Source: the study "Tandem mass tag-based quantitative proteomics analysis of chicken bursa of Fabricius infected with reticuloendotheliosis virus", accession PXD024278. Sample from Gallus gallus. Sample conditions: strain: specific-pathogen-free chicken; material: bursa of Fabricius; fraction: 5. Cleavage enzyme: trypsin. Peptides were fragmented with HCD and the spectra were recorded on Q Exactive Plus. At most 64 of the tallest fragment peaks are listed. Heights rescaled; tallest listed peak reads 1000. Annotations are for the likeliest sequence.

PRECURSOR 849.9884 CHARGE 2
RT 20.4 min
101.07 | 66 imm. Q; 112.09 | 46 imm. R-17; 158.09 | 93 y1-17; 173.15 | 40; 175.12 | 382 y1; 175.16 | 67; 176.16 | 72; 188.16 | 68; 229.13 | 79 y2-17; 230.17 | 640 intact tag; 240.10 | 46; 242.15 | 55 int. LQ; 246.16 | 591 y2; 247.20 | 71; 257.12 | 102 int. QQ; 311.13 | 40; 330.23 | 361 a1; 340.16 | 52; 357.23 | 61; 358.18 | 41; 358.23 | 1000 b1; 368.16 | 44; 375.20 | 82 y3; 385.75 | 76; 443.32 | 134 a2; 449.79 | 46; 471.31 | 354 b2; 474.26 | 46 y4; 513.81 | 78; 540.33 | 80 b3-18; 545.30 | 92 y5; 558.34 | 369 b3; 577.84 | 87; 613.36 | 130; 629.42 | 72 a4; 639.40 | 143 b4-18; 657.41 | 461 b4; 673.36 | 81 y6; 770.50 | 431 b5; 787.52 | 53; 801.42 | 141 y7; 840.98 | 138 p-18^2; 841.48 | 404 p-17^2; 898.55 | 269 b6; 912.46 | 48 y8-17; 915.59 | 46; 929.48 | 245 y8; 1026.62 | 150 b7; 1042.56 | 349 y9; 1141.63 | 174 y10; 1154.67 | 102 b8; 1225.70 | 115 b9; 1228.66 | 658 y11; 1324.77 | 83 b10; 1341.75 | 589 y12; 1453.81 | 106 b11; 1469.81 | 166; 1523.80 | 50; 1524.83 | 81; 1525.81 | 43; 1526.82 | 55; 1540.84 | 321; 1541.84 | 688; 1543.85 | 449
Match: (+229.16)-QISVLQQQAVEAR - confident, 99%
Modified residues: a TMT 6/10/11-plex tag on the N-terminus; Molecular formula: C70[13C]4H128N21[15N]O23; Precursor mass error: -0.3 ppm; Intensity explained: 76%; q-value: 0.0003; Protein match: Myosin-9 (MYH9, P14105); Observed mass: 1697.962 Da; Order taken from the database: none